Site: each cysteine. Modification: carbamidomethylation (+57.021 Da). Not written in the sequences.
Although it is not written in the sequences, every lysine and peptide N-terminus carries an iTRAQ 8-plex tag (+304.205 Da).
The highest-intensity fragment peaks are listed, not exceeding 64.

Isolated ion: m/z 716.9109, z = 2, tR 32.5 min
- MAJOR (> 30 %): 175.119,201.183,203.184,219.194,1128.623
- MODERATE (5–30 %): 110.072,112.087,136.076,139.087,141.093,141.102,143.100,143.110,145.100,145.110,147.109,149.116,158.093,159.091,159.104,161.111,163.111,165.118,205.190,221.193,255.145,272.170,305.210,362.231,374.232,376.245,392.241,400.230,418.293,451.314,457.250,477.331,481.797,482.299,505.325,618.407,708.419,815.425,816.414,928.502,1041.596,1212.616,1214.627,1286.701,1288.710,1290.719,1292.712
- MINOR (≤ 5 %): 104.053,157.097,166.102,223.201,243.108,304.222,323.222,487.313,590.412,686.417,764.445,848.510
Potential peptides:
1. SLLVMQGGAPR (prob. 90%)
Modifications: only the fixed ones
Calculated monoisotopic mass: 1431.8175 Da
Precursor mass error: -7.1 ppm
Share of listed intensity explained: 27%
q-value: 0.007
From protein: EF-hand domain-containing protein (PCOR1329_LOCUS76909, A0ABN9XMU2)
Residues the ladder does not order: V4-M5, G8-A9
Annotated peaks:
- immonium M, 104.05
- immonium R-NH3, 112.09
- y1-NH3, 158.09
- y1, 175.12
- int. QGG, 243.11
- y2-NH3, 255.15
- y2, 272.17
- tag ion, 305.21
- b1, 392.24
- y4, 400.23
- y5, 457.25
- a2, 477.33
- b2-H2O, 487.31
- b2, 505.33
- a3, 590.41
- b3, 618.41
- y8, 815.43
- b5, 848.51
- y9, 928.50
- y10, 1041.60

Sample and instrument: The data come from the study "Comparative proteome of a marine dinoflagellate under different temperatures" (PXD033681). Sample organism: Prorocentrum donghaiense. The digestion used trypsin. The spectra come from Q Exactive, and fragmentation was by HCD.